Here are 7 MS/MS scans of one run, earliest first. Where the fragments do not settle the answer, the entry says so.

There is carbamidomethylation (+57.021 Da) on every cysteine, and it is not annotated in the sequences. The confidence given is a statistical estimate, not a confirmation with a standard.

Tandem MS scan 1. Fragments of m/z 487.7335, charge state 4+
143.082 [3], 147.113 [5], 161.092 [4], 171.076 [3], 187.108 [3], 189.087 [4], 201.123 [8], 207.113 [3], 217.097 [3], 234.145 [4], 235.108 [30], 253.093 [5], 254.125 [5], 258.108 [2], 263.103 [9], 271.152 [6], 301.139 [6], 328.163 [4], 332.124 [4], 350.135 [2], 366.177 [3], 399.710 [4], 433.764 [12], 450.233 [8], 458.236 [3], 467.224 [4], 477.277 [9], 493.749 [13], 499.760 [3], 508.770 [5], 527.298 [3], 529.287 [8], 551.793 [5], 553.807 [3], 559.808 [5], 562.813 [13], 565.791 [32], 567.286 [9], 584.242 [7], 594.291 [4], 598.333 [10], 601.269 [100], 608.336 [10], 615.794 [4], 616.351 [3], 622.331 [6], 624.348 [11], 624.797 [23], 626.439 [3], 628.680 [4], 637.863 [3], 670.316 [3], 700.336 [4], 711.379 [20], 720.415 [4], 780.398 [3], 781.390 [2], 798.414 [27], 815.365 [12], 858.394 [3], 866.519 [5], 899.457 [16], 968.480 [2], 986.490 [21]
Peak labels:
147.113 → y1
234.145 → y2
477.277 → y4
624.348 → y5
711.379 → y6
798.414 → y7
399.710 → y7++
899.457 → y8
450.233 → y8++
986.490 → y9
493.749 → y9++
567.286 → y10++
624.797 → y11++
271.152 → b2
601.269 → b5
301.139 → b5++
700.336 → b6
815.365 → b7
780.398 → y7-H2O
781.390 → y7-NH3
968.480 → y9-H2O
615.794 → y11-H2O++
254.125 → b2-NH3
584.242 → b5-NH3
161.092 → ST-CO internal
171.076 → ST-H2O internal
189.087 → ST internal
207.113 → FS-CO internal
217.097 → FS-H2O internal
235.108 → FS internal
263.103 → DF internal
332.124 → DFS-H2O internal
350.135 → DFS internal
Interpretation: NRTNDVDFSTSSFSRSK
Probability correct: 0.99

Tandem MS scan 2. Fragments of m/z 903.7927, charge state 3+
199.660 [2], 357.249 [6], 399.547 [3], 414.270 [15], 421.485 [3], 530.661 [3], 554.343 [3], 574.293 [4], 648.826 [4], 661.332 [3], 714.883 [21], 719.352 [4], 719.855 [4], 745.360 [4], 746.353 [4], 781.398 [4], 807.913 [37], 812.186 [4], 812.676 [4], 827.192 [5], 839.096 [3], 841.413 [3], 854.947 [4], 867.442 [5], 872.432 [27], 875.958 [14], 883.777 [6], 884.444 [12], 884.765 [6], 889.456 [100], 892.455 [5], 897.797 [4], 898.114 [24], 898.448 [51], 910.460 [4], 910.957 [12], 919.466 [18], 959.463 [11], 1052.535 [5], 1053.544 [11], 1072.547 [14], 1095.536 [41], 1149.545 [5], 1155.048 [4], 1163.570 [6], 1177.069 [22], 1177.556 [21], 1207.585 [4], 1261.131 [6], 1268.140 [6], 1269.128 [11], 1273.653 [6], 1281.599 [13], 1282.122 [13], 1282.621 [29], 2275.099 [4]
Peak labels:
357.249 → y3
414.270 → y4
574.293 → y5
661.332 → y6
872.432 → y9
959.463 → y10
1072.547 → y11
714.883 → y14++
807.913 → y16++
1095.536 → b10
1281.599 → b12
719.352 → b13++
875.958 → b16++
919.466 → b17++
1177.069 → b23++
1282.122 → b25++
1149.545 → b11-NH3
867.442 → b16-NH3++
910.460 → b17-H2O++
910.957 → b17-NH3++
897.797 → parent-H2O+++
898.114 → parent-NH3+++
719.855 → b13++ 13C
898.448 → parent-NH3+++ 13C
1282.621 → b25++ 13C
Interpretation: [Carbamyl]-HVGGRVMVTDADRSILSPGGSCGPIK
Probability correct: 0.90

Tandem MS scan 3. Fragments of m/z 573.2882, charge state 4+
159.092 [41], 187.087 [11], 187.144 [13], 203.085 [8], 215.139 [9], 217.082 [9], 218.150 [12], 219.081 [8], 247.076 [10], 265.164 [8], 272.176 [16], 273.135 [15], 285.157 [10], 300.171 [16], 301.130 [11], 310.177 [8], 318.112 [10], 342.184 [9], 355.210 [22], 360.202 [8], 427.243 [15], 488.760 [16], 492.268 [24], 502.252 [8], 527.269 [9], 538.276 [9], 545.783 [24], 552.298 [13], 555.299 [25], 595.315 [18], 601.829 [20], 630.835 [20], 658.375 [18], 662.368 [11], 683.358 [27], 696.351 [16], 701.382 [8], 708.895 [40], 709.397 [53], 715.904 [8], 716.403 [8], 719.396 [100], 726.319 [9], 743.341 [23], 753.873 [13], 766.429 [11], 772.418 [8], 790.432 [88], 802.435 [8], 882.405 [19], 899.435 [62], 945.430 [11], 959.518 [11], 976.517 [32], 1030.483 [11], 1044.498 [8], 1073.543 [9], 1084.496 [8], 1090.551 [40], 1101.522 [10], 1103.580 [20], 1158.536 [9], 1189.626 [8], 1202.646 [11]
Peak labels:
218.150 → y2
355.210 → y3
492.268 → y4
662.368 → y6
719.396 → y7
360.202 → y7++
790.432 → y8
976.517 → y9
488.760 → y9++
1090.551 → y10
545.783 → y10++
1189.626 → y11
595.315 → y11++
630.835 → y12++
696.351 → y13++
753.873 → y14++
427.243 → b3
555.299 → b4
683.358 → b5
342.184 → b5++
899.435 → b7
1030.483 → b8
1101.522 → b9
1073.543 → y10-NH3
538.276 → b4-NH3
882.405 → b7-NH3
1084.496 → b9-NH3
203.085 → MA internal
217.082 → TD internal
219.081 → DM-CO internal
247.076 → DM internal
273.135 → NW-CO internal
285.157 → AVN internal
301.130 → NW internal
318.112 → DMA internal
527.269 → NRQQ internal
159.092 → Imm-W
Interpretation: [Carbamyl]-LNRQQTDMAVNWAGGLHHAK
Probability correct: 0.99

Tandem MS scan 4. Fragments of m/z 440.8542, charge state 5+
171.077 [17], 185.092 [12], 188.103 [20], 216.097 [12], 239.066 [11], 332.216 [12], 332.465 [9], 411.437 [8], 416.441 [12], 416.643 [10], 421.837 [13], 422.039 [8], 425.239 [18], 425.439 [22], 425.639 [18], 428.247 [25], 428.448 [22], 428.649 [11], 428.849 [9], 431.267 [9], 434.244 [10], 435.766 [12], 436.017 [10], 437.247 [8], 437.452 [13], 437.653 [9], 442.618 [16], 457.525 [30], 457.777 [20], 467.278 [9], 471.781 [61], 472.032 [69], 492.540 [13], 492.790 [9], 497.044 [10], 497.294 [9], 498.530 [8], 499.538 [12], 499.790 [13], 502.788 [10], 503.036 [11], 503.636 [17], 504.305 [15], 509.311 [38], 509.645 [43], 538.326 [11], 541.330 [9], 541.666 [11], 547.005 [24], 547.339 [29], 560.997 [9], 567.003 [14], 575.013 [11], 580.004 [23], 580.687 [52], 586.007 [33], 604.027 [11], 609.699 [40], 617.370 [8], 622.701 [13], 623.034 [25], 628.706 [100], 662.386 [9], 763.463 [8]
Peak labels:
442.618 → y10+++
763.463 → y12++
509.311 → y12+++
547.005 → y13+++
580.687 → y14+++
609.699 → y15+++
628.706 → y16+++
662.386 → y17+++
216.097 → b2
188.103 → a2
437.247 → parent-H2O^5
437.452 → parent-NH3^5
437.653 → parent-NH3^5 13C
509.645 → y12+++ 13C
547.339 → y13+++ 13C
Interpretation: NTTGSTIAEIRRLRIEIEK
Probability correct: 0.90

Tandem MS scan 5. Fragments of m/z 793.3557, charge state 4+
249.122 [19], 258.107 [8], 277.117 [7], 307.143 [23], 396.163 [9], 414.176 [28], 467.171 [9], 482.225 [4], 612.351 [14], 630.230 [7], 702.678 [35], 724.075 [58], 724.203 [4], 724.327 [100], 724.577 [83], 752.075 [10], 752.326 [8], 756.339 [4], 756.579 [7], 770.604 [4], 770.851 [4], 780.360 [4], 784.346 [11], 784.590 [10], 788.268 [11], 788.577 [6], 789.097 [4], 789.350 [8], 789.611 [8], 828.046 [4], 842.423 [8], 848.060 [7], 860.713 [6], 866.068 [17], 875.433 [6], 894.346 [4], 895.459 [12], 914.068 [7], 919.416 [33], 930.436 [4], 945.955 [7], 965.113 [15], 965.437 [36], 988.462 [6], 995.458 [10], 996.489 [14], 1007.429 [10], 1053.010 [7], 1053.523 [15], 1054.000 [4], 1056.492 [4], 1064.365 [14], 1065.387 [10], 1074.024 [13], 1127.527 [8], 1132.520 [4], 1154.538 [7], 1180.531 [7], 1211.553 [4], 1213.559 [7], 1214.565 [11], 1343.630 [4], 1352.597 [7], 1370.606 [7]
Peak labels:
307.143 → y2
467.171 → y3
630.230 → y4
894.346 → y6
1007.429 → y7
1053.523 → y16++
702.678 → y16+++
828.046 → y19+++
866.068 → y20+++
919.416 → y21+++
965.113 → y22+++
724.075 → y22++++
756.339 → y23++++
277.117 → b2
414.176 → b3
995.458 → y15-NH3++
396.163 → b3-H2O
752.326 → b12-H2O++
1180.531 → b19-NH3++
249.122 → a2
724.327 → y22++++ 13C
724.577 → y22++++ 13C2
Interpretation: FEHCNFNDVTTRLRENELTYYCCK selected as M+1
Probability correct: 0.80

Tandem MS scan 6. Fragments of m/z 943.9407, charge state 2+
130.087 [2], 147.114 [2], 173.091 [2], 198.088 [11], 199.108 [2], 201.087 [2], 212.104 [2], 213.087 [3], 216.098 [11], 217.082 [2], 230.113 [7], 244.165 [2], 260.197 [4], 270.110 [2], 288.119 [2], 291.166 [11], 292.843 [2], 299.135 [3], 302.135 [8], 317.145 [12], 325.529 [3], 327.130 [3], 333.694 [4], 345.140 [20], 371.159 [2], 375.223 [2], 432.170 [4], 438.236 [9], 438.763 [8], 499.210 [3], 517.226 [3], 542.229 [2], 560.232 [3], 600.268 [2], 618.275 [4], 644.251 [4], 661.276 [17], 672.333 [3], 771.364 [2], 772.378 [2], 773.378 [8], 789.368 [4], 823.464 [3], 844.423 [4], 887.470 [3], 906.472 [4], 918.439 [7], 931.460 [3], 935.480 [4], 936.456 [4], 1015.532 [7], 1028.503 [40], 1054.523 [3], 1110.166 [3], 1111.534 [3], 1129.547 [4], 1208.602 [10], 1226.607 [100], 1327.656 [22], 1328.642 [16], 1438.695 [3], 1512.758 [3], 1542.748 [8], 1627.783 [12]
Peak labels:
147.114 → y1
291.166 → y3
438.236 → y4
672.333 → y6
773.378 → y7
844.423 → y8
931.460 → y9
1028.503 → y10
1129.547 → y11
1226.607 → y12
1327.656 → y13
1542.748 → y15
216.098 → b2
345.140 → b3
432.170 → b4
560.232 → b5
661.276 → b6
130.087 → y1-NH3
1111.534 → y11-H2O
1208.602 → y12-H2O
1438.695 → y14-NH3
198.088 → b2-H2O
327.130 → b3-H2O
542.229 → b5-H2O
644.251 → b6-NH3
317.145 → a3
173.091 → AT internal
199.108 → TP internal
201.087 → AE internal
212.104 → QT-H2O internal
217.082 → ES internal
230.113 → QT internal
270.110 → AES-H2O internal
288.119 → AES internal
Interpretation: [Carbamyl]-TAESQTPTPSATSFFSGK
Probability correct: 0.99

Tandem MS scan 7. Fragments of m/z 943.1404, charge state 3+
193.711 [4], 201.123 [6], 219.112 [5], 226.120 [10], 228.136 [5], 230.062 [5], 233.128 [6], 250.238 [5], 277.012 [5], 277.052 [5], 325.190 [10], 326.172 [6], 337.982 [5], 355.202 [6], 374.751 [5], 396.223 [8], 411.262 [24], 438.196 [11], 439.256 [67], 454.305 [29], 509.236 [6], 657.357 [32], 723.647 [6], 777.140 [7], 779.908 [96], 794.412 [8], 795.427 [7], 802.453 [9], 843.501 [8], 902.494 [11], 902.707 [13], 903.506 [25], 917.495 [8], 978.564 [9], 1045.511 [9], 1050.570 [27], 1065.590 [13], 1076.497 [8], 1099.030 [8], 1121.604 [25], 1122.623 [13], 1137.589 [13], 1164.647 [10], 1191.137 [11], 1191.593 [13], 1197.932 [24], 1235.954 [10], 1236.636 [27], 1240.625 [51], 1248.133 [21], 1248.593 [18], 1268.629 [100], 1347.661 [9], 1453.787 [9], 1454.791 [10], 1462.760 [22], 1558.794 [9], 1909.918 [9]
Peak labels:
802.453 → y6
903.506 → y7
1050.570 → y8
1121.604 → y9
1236.636 → y10
1558.794 → y13
779.908 → y13++
1909.918 → y16
1099.030 → y18++
1248.133 → y21++
219.112 → b2
917.495 → b8
1137.589 → b10
1268.629 → b11
1462.760 → b13
1347.661 → b12-H2O
1240.625 → a11
226.120 → PQ internal
228.136 → LN internal
438.196 → PPQD internal
509.236 → PPQDA internal
Interpretation: AFLNAIMRYGMPPQDAFTTQWLVR selected as M+1
Probability correct: 0.75
Competing matches: AFLNAIMRYGMPPQ[Deamidated]DAFTTQWLVR, 0.15
Either deamidation, or the instrument picked a heavier isotope.

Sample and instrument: This sample is of Homo sapiens origin. Sample conditions: strain: U2OS; treatment: hydroxyurea; time: 24 h; extract: His10-SUMO-2 conjugate purification (denaturing). The peptides come from proteins digested with trypsin. Note that fragmentation was by HCD.